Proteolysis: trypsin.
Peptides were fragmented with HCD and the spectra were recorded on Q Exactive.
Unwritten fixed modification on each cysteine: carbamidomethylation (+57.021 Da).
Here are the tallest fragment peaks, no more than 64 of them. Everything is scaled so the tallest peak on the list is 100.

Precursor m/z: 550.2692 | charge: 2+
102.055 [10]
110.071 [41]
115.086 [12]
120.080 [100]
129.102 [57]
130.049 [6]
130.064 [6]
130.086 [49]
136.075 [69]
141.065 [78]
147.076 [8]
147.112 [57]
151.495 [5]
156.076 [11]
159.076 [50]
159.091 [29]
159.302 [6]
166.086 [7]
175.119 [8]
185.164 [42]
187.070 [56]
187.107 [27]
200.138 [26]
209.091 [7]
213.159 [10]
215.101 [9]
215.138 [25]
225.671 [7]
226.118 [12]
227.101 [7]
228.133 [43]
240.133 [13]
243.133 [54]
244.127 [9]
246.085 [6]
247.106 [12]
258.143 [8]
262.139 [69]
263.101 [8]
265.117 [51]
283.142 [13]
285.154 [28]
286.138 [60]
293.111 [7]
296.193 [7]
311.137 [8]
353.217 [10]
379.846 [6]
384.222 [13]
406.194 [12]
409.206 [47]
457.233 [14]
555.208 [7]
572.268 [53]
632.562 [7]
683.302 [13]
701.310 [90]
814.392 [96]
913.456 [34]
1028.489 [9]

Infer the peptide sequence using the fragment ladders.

Since the precursor at m/z 550.2692 has charge 2+, its neutral mass is 1098.524 Da.

y ions: C-terminus first, starting mass water plus a proton (19.018):
y1 147.112: +128.094 = K
y2 262.139: +115.027 = D
y3 409.206: +147.067 = F
y4 572.268: +163.062 = Y
y5 701.310: +129.042 = E
y6 814.392: +113.082 = L/I
y7 913.456: +99.064 = V
y8 1028.489: +115.033 = D
Step from the final y ion to the whole peptide (MH+): 71.04 = A

b ladder, starting at 1.007 for a proton, read from the N-terminus:
b? 187.070: +186.063 = a gap that could be W, or A + D, or E + G
b? 286.138: +99.068 = V

For the matched peptide, ADVIEYFDK, the calculated mass is 1098.523 Da. Telling L from I takes more than these masses.

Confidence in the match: 0.99
Peaks accounted for:
147.112	y1
262.139	y2
409.206	y3
572.268	y4
701.310	y5
814.392	y6
913.456	y7
457.233	y7^2
1028.489	y8
187.070	b2
286.138	b3
129.102	y1-18
130.086	y1-17
244.127	y2-18
683.302	y5-18
159.076	a2
258.143	a3
185.164	int(VI-28)
187.107	int(DV-28)
213.159	int(VI)
215.101	int(DV)
215.138	int(IE-28)
243.133	int(IE)
263.101	int(FD)
265.117	int(EY-28)
283.142	int(YF-28)
293.111	int(EY)
311.137	int(YF)
406.194	int(IEY)
555.208	int(EYFD)
102.055	imm. E
120.080	imm. F
136.075	imm. Y